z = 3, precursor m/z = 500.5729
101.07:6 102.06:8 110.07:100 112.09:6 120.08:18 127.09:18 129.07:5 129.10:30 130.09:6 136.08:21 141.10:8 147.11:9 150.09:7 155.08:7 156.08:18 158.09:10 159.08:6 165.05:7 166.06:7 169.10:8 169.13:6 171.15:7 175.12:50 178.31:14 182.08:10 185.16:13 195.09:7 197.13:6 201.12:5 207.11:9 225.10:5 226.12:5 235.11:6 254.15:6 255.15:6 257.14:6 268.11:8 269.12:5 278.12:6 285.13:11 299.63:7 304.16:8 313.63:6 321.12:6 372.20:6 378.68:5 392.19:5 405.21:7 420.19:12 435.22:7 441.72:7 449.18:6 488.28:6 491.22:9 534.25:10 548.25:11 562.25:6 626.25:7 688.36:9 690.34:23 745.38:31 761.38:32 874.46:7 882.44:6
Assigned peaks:
m/z 101.07: AG-CO internal
m/z 102.06: imm. E
m/z 110.07: imm. H
m/z 112.09: imm. R-NH3
m/z 120.08: imm. F
m/z 129.07: AG internal
m/z 158.09: y(1)-NH3
m/z 175.12: y(1)
m/z 195.09: HG internal
m/z 257.14: a(2)
m/z 285.13: b(2)
m/z 304.16: y(2)
m/z 313.63: b(5)++
m/z 405.21: y(3)
m/z 534.25: y(4)
m/z 562.25: b(5)-CH4SO
m/z 626.25: b(5)
m/z 690.34: y(6)
m/z 761.38: y(7)
m/z 874.46: y(8)
Rank 1: FHGM[Oxidation]HLAGVETER, 98%
Formula: C64H98N20O20S | Precursor mass error: -1.2 ppm | Intensity explained: 46% | Bond coverage: 8 of 12 | Organism: Scylla paramamosain | Precursor neutral mass: 1498.697 Da

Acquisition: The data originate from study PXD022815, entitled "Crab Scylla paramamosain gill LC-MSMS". Organism: Scylla paramamosain. The proteins were cleaved with trypsin. MS instrument: Orbitrap Fusion Lumos | fragmentation: HCD.